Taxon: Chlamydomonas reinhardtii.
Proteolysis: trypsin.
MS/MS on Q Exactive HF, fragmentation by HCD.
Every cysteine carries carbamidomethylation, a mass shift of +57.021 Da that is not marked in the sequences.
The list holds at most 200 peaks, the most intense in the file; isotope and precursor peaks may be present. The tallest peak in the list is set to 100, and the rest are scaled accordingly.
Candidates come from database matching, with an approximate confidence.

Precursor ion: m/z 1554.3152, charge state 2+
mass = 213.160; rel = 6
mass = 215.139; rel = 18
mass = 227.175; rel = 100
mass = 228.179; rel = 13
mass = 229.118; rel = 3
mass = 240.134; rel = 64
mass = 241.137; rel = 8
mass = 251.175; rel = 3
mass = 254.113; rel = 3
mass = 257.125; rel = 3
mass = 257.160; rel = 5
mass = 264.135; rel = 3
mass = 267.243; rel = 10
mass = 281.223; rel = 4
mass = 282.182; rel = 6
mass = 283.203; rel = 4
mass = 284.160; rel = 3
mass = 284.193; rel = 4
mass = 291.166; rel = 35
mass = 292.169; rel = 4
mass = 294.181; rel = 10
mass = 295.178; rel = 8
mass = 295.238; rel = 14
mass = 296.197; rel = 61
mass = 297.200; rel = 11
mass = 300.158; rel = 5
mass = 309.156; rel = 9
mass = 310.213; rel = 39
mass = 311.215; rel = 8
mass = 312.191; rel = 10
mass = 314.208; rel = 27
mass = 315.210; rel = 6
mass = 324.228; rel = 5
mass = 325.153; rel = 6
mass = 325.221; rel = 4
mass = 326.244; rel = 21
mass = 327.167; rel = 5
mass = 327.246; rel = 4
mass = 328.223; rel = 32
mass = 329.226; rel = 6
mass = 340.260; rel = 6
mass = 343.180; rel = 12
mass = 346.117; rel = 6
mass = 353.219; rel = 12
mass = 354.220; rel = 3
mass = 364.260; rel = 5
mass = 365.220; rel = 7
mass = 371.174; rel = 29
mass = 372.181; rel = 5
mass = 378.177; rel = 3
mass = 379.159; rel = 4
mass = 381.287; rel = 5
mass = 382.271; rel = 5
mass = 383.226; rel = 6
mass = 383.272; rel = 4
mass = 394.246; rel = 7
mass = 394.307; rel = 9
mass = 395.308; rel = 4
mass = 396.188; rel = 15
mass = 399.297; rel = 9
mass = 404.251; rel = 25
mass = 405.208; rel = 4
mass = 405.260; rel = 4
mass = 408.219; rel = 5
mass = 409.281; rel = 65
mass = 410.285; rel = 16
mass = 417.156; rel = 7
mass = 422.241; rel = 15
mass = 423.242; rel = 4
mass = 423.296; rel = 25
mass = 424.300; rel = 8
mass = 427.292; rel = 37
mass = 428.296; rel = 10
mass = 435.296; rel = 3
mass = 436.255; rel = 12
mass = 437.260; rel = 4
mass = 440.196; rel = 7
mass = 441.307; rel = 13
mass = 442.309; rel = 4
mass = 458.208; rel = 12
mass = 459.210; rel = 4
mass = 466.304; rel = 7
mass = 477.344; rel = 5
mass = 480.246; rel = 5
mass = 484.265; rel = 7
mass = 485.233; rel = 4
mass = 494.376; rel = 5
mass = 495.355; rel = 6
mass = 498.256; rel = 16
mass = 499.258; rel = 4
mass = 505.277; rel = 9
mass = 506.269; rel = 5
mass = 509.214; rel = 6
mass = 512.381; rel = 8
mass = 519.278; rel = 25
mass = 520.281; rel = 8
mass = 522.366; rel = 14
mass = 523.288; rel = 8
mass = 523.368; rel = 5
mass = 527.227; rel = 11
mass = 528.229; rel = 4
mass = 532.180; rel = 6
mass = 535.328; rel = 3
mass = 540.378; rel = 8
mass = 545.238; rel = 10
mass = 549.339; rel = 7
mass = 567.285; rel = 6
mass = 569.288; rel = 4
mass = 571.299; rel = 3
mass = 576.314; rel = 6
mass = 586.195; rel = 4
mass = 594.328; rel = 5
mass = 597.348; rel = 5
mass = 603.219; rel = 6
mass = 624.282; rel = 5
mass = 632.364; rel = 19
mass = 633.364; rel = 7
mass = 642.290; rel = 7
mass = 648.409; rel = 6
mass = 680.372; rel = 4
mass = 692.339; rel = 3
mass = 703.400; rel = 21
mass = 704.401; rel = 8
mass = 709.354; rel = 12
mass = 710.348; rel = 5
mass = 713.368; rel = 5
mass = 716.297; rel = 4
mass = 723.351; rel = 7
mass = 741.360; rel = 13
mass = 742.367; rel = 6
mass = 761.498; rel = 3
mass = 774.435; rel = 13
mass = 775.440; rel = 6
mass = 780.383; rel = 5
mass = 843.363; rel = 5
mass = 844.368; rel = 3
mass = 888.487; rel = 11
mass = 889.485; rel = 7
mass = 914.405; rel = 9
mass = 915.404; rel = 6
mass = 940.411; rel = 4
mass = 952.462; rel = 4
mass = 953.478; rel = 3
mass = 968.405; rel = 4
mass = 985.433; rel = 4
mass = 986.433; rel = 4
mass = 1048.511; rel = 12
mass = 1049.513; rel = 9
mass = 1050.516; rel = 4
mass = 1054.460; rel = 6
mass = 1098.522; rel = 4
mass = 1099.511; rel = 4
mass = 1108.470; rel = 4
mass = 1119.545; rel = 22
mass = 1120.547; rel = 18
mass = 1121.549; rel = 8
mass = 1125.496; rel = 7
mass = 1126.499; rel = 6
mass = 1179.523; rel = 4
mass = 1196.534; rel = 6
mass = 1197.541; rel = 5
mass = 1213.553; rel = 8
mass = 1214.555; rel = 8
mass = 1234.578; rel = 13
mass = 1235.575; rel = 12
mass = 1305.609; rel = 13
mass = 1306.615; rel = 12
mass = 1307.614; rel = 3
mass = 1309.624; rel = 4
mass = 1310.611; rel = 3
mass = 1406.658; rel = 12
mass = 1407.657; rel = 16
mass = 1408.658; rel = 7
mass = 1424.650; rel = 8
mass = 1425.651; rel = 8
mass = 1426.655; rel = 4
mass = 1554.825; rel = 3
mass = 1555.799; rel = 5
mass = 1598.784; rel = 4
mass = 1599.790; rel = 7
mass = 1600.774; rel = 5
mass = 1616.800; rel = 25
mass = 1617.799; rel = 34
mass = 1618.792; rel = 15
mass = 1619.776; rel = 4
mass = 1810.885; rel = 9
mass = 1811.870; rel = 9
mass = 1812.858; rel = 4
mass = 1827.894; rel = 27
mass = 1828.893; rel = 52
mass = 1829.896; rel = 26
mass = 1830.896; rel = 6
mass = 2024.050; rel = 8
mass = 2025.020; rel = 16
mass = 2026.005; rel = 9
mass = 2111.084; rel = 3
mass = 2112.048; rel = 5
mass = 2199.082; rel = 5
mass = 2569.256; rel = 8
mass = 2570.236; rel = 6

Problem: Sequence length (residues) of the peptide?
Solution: Residues: 31.

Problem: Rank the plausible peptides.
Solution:
- LLVTLPAAMSSPVPNPLTADACNAALDLSGK (0.99)

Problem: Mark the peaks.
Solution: 227.18 b2+, 409.28 b4-H2O+, 240.13 int. PAA, 296.20 int. LVT-H2O, 1828.89 y18+ isotope, 427.29 b4+, 291.17 y3+, 1617.80 y16+ isotope, 371.17 int. PAAM, 1827.89 y18+, 314.21 int. LVT, 1829.90 y18+ 2nd isotope, 1616.80 y16+, 519.28 y5+, 404.25 y4+, 1119.55 y11+, 326.24 b3+, 703.40 y7+, 632.36 y6+, 1120.55 y11+ isotope, 1407.66 y14+ isotope, 498.26 int. PLTAD, 410.29 b4-H2O+ isotope, 1618.79 y16+ 2nd isotope, 422.24 int. PNPL, 522.37 b5-H2O+, 774.44 y8+, 228.18 b2+ isotope, 1234.58 y12+, 1305.61 y13+, 458.21 int. PAAMS, 1306.62 y13+ isotope, 1406.66 y14+, 353.22 int. LPAA, 1235.58 y12+ isotope, 1048.51 y10+, 297.20 int. LVT-H2O isotope, 888.49 y9+, 428.30 b4+ isotope, 545.24 int. PAAMSS, 312.19 int. TLP, 294.18 int. PVP, 399.30 a4+, 1810.89 y18-NH3+, 1049.51 y10+ isotope, 505.28 int. PVPNP, 309.16 int. PNP, 540.38 b5+, 241.14 int. PAA isotope, 704.40 y7+ isotope, 520.28 y5+ isotope, 512.38 a5+, 1121.55 y11+ 2nd isotope, 523.29 int. PNPLT, 417.16 int. ACNA, 1599.79 y16-H2O+ isotope, 889.49 y9+ isotope, 1408.66 y14+ 2nd isotope, 633.36 y6+ isotope, 346.12 int. ACN, 383.23 int. TLPA, 282.18 int. LPA, 1830.90 y18+ 3rd isotope, 775.44 y8+ isotope, 315.21 int. LVT isotope, 372.18 int. PAAM isotope, 300.16 int. ALD, 594.33 int. PNPLTA, 523.37 b5-H2O+ isotope, 292.17 y3+ isotope, 1050.52 y10+ 2nd isotope, 327.25 b3+ isotope, 1598.78 y16-H2O+, 499.26 int. PLTAD isotope, 459.21 int. PAAMS isotope, 423.24 int. PNPL isotope, 284.16 int. SPV, 1307.61 y13+ 2nd isotope, 761.50 b8-H2O+, 354.22 int. LPAA isotope, 257.13 int. NAA

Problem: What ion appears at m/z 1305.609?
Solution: The peak at m/z 1305.609 comes from y13+, that is, the last 13 residues (ADACNAALDLSGK), charge 1+.

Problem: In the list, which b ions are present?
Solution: b2, b3, b4 and b5.

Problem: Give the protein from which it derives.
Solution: Uncharacterized protein (CHLRE_09g392867v5, A0A2K3DCH9), residues 939 to 969; number of other genes with the same peptide: 1.